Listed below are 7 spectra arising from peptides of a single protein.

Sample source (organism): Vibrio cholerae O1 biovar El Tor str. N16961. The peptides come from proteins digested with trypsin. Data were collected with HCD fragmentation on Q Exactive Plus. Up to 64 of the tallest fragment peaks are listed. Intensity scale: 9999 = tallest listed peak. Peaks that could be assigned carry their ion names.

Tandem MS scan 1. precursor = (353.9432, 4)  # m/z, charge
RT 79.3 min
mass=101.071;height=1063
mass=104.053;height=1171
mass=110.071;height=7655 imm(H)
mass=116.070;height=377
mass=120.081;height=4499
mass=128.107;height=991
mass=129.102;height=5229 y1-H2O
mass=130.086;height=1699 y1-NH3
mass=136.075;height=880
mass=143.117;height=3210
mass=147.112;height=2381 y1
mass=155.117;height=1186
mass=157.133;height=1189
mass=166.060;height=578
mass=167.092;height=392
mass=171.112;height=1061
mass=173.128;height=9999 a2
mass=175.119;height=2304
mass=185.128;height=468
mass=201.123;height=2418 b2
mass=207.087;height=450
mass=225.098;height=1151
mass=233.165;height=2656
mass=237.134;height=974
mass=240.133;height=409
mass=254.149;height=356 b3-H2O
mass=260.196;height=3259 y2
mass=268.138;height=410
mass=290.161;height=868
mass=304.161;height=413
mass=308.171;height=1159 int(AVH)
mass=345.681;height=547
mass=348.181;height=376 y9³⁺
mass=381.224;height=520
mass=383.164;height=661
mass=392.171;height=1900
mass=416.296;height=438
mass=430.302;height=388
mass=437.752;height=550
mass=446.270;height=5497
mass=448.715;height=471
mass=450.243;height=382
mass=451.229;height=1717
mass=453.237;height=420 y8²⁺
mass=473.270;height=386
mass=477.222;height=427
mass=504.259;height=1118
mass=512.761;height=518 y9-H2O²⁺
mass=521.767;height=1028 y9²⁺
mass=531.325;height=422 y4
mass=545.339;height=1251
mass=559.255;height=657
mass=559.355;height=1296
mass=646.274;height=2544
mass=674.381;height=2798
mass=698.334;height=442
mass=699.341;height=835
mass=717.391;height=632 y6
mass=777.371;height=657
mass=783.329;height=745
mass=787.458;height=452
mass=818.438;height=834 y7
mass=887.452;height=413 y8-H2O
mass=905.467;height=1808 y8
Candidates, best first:
* TVAVHSTADRDLK (99%)

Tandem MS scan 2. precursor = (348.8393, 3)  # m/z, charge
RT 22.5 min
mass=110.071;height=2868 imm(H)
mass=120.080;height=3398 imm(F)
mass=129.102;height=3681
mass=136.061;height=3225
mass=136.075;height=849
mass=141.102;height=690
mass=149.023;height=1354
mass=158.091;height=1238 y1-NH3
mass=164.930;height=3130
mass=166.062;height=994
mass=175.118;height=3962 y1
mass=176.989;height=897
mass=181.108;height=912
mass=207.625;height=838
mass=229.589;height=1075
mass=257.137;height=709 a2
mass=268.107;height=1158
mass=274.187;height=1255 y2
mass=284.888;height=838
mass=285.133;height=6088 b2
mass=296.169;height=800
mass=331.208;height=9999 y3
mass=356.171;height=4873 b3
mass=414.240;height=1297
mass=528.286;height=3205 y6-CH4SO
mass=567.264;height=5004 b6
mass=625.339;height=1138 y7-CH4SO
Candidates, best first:
* FHAPGGM[+15.9949]GVR (99%)

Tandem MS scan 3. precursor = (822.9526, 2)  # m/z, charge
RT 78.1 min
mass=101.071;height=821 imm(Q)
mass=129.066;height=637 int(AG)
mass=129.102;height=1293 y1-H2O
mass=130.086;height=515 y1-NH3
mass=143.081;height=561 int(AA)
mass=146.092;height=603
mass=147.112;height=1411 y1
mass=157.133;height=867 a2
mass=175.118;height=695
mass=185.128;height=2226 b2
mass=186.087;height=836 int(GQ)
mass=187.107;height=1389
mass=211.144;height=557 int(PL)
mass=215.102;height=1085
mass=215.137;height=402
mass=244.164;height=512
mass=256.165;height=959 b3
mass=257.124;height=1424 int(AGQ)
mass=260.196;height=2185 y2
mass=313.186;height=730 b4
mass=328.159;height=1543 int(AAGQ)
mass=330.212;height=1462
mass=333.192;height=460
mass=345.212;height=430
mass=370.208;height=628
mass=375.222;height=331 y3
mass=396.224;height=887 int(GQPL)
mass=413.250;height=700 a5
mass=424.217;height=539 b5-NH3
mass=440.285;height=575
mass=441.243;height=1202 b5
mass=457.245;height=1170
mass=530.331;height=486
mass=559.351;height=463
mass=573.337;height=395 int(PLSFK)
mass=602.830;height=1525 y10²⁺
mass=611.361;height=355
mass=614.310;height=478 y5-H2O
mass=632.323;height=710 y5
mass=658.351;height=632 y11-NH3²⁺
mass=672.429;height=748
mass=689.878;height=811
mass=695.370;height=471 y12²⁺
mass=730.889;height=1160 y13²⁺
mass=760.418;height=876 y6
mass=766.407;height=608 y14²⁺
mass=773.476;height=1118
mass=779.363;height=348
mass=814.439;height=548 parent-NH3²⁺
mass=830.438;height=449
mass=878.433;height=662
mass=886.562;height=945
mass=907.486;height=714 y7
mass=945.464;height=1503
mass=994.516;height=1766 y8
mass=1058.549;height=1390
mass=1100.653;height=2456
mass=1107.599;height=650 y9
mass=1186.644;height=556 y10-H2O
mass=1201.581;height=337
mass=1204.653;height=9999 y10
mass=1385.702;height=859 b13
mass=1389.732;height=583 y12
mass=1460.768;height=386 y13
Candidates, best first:
* IAAGQPLSFKQEDIK (99%)

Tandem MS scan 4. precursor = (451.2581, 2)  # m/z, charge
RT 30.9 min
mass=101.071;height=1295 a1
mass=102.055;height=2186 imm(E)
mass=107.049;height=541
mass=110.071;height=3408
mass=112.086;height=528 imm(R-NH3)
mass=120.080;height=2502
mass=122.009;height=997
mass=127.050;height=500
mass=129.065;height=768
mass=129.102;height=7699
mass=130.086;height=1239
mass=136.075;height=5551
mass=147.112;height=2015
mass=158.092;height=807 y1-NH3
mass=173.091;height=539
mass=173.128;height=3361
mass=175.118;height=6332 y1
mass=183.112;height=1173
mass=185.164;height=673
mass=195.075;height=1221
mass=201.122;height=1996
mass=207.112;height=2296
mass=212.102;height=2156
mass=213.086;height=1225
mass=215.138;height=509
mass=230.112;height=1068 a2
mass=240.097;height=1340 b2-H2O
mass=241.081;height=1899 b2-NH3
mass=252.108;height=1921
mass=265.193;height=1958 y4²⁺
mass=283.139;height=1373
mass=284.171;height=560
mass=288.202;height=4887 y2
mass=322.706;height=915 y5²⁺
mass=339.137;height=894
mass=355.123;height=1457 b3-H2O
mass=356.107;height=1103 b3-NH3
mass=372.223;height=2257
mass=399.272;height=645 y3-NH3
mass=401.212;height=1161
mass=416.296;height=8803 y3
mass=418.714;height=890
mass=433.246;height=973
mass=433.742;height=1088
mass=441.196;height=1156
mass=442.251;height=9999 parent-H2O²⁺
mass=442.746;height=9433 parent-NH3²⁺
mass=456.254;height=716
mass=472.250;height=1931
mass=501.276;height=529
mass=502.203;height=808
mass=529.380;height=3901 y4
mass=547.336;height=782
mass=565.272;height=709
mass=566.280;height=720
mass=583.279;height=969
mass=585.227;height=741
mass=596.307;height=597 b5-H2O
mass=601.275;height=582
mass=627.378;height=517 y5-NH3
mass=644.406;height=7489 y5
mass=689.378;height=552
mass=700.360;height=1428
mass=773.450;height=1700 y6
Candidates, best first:
* QEDIKIR (99%)

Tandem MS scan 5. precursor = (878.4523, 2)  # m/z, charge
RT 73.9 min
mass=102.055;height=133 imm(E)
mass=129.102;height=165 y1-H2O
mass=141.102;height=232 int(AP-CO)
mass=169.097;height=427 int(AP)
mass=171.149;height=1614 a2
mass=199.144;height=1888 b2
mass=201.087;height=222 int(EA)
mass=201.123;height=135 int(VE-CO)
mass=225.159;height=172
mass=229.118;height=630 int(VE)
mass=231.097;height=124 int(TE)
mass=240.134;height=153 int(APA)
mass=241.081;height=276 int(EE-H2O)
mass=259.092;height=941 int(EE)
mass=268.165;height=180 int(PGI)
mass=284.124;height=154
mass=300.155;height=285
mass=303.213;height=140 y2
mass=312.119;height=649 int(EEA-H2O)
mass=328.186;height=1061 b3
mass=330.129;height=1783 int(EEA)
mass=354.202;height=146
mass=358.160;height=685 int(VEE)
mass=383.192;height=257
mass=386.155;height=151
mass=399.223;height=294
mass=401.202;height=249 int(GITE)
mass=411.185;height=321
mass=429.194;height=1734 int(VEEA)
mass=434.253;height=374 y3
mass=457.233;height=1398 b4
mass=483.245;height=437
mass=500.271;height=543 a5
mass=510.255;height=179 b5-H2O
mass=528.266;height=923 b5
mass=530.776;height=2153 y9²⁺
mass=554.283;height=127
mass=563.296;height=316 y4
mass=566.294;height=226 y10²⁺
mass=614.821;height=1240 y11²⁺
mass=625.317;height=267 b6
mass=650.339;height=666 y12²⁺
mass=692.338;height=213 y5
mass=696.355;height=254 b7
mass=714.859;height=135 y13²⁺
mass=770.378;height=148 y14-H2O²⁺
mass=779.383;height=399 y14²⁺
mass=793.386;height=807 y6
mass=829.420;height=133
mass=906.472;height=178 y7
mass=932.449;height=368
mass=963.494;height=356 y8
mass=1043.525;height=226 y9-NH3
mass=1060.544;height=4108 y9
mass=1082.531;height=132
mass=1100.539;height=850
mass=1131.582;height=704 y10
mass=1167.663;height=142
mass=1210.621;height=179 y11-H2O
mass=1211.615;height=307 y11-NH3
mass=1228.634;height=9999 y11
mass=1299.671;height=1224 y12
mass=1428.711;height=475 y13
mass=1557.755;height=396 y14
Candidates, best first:
* VVEEAPAPGITEEMRK (99%)

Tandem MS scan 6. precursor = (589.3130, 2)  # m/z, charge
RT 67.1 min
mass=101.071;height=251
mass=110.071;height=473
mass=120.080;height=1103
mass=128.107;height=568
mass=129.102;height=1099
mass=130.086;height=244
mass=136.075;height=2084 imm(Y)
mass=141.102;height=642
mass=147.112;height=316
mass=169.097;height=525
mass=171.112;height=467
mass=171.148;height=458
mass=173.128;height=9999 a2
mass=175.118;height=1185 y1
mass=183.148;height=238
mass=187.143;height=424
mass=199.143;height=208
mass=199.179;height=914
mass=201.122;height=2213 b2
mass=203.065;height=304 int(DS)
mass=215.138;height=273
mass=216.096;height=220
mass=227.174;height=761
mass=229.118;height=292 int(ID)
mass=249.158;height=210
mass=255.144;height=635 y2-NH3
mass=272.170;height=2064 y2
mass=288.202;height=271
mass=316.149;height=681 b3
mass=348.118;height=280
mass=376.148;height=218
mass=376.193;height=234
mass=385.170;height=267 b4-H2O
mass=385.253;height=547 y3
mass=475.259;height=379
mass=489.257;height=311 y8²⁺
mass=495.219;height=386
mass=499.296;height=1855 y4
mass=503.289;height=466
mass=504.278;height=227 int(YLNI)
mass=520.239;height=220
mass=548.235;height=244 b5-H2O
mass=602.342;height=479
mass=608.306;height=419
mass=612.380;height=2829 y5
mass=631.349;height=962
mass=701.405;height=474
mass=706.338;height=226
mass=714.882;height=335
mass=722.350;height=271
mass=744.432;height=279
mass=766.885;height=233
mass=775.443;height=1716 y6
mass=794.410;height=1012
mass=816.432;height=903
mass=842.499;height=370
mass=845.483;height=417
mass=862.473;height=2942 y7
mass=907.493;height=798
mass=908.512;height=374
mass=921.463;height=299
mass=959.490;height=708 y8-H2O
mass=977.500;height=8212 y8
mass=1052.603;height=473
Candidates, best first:
* SIDSYLNIPR (99%)

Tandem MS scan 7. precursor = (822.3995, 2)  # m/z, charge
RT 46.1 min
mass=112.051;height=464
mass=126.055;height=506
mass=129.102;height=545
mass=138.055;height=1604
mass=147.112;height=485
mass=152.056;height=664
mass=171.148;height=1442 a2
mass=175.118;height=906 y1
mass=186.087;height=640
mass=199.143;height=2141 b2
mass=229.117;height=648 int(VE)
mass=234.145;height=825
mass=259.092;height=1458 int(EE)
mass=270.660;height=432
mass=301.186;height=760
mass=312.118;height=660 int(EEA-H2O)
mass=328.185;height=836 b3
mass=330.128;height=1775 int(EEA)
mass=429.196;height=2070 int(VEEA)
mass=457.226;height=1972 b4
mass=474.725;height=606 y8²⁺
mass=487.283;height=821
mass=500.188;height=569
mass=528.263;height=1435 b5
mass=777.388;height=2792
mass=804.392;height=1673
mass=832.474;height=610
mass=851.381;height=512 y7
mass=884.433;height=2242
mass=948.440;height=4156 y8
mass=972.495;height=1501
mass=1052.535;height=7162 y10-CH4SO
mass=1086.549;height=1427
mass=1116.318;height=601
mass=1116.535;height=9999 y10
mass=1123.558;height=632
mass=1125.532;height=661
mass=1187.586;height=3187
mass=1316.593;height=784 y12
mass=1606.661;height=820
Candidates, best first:
* VVEEAPAPGITEEM[+15.9949]R (99%)

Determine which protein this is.
Biotin carboxylase (VC_0295, Q9KV62).

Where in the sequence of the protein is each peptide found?
TVAVHSTADRDLK (28-40), SIDSYLNIPR (56-65), VVEEAPAPGITEEMR (239-253), VVEEAPAPGITEEMRK (239-254), IAAGQPLSFKQEDIK (315-329), QEDIKIR (325-331), FHAPGGMGVR (357-366).

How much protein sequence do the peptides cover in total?
Residue count: 66 covered of 447 total (15%).